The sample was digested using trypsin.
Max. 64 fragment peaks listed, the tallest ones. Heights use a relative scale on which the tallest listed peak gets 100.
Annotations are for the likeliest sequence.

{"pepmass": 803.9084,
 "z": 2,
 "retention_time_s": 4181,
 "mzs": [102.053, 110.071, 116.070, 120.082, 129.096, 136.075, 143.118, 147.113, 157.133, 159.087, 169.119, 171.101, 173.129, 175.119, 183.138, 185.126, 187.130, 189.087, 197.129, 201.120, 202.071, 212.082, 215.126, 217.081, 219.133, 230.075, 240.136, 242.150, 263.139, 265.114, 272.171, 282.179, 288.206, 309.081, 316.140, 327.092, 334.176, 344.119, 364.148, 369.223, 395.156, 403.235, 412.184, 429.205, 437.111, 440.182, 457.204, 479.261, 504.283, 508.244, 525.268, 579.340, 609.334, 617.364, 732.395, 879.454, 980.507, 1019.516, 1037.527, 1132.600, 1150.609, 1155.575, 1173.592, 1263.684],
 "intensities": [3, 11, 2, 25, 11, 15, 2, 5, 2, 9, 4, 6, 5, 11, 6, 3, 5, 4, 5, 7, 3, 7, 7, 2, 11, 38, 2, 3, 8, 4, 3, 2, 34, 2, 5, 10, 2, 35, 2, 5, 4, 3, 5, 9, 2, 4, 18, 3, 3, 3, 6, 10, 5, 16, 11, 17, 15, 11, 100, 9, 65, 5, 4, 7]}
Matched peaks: 175.119 y1 | 288.206 y2 | 403.235 y3 | 504.283 y4 | 617.364 y5 | 732.395 y6 | 879.454 y7 | 980.507 y8 | 1037.527 y9 | 1150.609 y10 | 1263.684 y11 | 230.075 b2 | 344.119 b3 | 457.204 b4 | 1019.516 y9-18 | 1132.600 y10-18 | 327.092 b3-17 | 440.182 b4-17 | 189.087 internal-TD-28 | 217.081 internal-TD | 364.148 internal-TFD | 120.082 Imm-F
Match: DNNLLGTFDLTDIR (confidence 0.99)
Molecular formula: C69H111N19O25
Monoisotopic mass: 1605.7999 Da
Precursor mass error: +1.5 ppm
Intensity explained: 66%
Backbone bonds with an ion: 12 of 13